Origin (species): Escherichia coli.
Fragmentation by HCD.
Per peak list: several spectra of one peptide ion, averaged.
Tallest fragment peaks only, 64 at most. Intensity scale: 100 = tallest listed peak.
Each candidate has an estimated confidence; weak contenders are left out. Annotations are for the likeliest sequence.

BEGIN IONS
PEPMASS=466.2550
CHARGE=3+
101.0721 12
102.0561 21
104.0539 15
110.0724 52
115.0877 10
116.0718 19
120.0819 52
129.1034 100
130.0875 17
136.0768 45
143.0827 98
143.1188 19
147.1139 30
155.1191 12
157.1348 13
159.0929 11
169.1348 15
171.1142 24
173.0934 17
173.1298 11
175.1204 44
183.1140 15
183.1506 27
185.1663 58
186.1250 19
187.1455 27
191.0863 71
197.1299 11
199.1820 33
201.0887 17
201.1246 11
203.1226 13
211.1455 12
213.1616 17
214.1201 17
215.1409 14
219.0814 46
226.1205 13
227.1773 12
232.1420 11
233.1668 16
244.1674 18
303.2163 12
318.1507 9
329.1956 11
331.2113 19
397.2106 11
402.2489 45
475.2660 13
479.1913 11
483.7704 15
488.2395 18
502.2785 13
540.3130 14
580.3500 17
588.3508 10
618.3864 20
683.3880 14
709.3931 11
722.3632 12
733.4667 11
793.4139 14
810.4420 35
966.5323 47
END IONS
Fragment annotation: 147.1139 [y1], 580.3500 [y5], 709.3931 [y6], 810.4420 [y7], 966.5323 [y9], 483.7704 [y9(2+)], 540.3130 [y10(2+)], 219.0814 [b2], 318.1507 [b3], 129.1034 [y1-18], 130.0875 [y1-17], 793.4139 [y7-17], 397.2106 [y7-17(2+)], 191.0863 [a2], 102.0561 [imm E], 104.0539 [imm M], 120.0819 [imm F]
Candidates:
#1 SMVIGVTEGFTKK (99%)
PTMs: none
Calculated mass: 1395.7432 Da
Explained intensity: 35%
Cleavages seen: 7 of 12
From protein: Large ribosomal subunit protein uL6 (rplF, P0AG55)
Location: 74-86
Taxon: Escherichia coli
Residues whose order the peaks leave open: S1-M2, G5-V6, G9-K12